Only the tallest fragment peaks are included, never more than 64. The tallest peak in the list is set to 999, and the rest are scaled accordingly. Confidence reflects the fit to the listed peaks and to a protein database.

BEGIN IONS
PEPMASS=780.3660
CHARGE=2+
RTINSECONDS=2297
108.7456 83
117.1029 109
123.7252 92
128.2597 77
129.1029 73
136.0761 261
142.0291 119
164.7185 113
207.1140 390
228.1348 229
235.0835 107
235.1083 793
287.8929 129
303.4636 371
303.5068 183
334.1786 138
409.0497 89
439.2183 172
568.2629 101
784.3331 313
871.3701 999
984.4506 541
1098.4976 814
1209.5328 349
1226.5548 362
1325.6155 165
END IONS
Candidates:
* YAVQNLSSEEYEK | 0.99
Modifications: none | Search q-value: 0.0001
Fragment assignments:
mz,ion
129.1029,y1-H2O
136.0761,imm. Y
207.1140,a2
228.1348,VQ internal
235.1083,b2
334.1786,b3
439.2183,y3
568.2629,y4
784.3331,y6
871.3701,y7
984.4506,y8
1098.4976,y9
1209.5328,y10-NH3
1226.5548,y10
1325.6155,y11

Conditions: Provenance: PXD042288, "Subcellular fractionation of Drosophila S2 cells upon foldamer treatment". The specimen is from Drosophila melanogaster. Cleaved with trypsin. Note that the data were acquired on Q Exactive HF with HCD fragmentation.